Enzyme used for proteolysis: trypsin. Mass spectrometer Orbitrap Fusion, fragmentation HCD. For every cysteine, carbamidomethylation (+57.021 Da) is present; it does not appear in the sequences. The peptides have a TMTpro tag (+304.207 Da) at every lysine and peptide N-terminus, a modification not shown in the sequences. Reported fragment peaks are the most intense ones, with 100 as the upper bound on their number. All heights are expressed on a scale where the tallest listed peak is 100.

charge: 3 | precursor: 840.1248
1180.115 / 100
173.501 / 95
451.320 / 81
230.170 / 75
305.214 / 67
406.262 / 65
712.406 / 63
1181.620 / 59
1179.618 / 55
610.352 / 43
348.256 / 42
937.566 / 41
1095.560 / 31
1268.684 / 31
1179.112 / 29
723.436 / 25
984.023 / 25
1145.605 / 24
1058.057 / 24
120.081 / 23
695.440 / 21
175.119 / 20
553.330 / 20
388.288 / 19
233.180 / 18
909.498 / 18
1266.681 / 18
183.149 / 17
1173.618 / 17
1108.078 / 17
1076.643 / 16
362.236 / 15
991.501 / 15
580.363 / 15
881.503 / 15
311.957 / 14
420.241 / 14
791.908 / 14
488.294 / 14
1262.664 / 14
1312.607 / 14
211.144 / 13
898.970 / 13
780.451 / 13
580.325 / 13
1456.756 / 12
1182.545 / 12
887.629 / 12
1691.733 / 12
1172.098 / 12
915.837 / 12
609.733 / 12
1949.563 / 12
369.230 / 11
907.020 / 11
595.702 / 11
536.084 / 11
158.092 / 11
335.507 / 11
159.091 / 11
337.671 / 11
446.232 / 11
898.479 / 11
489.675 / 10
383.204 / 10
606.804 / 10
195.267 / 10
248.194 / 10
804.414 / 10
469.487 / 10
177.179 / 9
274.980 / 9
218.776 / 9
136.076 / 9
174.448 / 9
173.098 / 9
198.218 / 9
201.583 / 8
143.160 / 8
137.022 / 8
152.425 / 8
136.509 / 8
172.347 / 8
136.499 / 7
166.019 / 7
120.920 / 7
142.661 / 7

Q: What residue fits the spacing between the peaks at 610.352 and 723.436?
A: Spacing 113.084 -> leucine or isoleucine (L/I), residue mass 113.084.

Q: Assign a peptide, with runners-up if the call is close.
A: TFGLGEADCGLRPLFEK, confident

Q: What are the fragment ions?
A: imm. F (120.08); whole tag (305.21); b1+ (406.26); y1+ (451.32); b2+ (553.33); y2+ (580.36); b3+ (610.35); a4+ (695.44); y9++ (712.41); b4+ (723.44); b5+ (780.45); a6+ (881.50); y13++ (898.48); b6+ (909.50); y5+ (937.57); y6-NH3+ (1076.64); b8+ (1095.56); b10+ (1312.61)

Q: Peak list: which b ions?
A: b1, b2, b3, b4, b5, b6, b8 and b10.

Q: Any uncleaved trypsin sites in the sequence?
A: No missed cleavages.

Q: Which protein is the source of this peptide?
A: Prothrombin (F2, P18292), residues 324 to 340.